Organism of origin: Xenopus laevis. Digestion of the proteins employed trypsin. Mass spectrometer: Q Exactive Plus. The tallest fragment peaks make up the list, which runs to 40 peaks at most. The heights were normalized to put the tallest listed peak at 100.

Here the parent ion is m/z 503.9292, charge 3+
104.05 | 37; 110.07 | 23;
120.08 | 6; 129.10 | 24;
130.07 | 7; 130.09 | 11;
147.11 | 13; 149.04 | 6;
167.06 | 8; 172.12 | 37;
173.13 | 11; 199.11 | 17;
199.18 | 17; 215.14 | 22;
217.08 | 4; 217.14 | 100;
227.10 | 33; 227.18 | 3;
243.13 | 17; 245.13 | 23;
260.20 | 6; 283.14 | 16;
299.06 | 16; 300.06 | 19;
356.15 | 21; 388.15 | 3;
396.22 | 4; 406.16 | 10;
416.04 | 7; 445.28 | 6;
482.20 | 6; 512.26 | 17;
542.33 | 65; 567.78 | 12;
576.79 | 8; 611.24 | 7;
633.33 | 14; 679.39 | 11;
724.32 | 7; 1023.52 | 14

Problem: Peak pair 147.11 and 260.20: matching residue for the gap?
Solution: A difference of 113.09 is observed; it matches leucine or isoleucine (L/I), residue mass 113.08.

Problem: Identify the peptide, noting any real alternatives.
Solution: MLLESEQHPGQLK - very strong

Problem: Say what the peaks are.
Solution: 147.11 is y1 | 260.20 is y2 | 445.28 is y4 | 542.33 is y5 | 679.39 is y6 | 1023.52 is y9 | 512.26 is y9++ | 576.79 is y10++ | 633.33 is y11++ | 245.13 is b2 | 129.10 is y1-H2O | 130.09 is y1-NH3 | 567.78 is y10-H2O++ | 217.14 is a2 | 199.18 is int LL-CO | 215.14 is int LE-CO | 217.08 is int ES | 227.18 is int LL | 243.13 is int LE | 283.14 is int PGQ | 396.22 is int PGQL | 482.20 is int SEQH | 104.05 is M immonium | 110.07 is H immonium

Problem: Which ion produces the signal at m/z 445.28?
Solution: m/z 445.28 is identified as y4, representing the last 4 residues (GQLK), charge 1+.

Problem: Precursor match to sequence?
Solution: Expected m/z 503.9292; deviation 0.0 ppm.

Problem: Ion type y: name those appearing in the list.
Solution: y1, y2, y4, y5, y6, y9, y10 and y11.